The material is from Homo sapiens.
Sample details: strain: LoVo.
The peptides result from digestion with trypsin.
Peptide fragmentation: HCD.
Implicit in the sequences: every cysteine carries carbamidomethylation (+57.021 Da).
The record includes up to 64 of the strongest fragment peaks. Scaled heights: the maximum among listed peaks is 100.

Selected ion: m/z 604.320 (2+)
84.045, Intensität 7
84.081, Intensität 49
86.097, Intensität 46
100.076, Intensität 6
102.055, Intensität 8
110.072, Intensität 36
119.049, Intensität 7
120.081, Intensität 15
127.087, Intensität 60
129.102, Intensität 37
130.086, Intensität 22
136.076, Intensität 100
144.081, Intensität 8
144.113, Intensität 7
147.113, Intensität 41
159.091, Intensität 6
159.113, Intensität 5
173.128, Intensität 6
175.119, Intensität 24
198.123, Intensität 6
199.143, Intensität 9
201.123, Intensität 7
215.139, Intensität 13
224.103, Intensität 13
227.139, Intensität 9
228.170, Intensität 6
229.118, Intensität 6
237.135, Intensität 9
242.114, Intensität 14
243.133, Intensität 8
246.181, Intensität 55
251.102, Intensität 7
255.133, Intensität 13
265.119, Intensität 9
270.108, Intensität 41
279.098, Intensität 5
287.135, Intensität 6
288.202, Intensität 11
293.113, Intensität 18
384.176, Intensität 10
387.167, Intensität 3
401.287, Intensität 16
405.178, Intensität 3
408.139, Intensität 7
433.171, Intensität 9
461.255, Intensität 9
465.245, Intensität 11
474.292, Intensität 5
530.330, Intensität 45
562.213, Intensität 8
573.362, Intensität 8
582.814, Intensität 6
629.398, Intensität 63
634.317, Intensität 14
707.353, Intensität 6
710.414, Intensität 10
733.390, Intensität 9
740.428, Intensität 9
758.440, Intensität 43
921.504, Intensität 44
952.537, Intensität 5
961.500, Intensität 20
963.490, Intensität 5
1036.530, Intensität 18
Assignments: 175.119 y1+ +R, 288.202 y2+ +L, 401.287 y3+ +L, 530.330 y4+ +E, 629.398 y5+ +V, 758.440 y6+ +E, 921.504 y7+ +Y, 461.255 y7++, 1036.530 y8+ +D, 287.135 b2+ +(+43.01)-KD, 740.428 y6-H2O+, 270.108 b2-NH3+, 433.171 b3-NH3+, 562.213 b4-NH3+, 144.113 a1+, 201.123 int. EV-CO, 215.139 int. EL-CO, 229.118 int. EV, 243.133 int. EL, 251.102 int. DY-CO, 265.119 int. YE-CO, 279.098 int. DY, 293.113 int. YE, 408.139 int. DYE, 84.045 Imm-E-H2O, 84.081 Imm-K-NH3, 86.097 Imm-L/I, 102.055 Imm-E, 136.076 Imm-Y
Rank 1: (+43.01)-KDYEVELLR
Match probability: 99%
Modified residues: carbamylation on the N-terminus
Chemical formula: C53H86N14O18
Calculated mass: 1206.6245 Da
Intensity explained: 56%
Backbone bonds with an ion: 8 of 8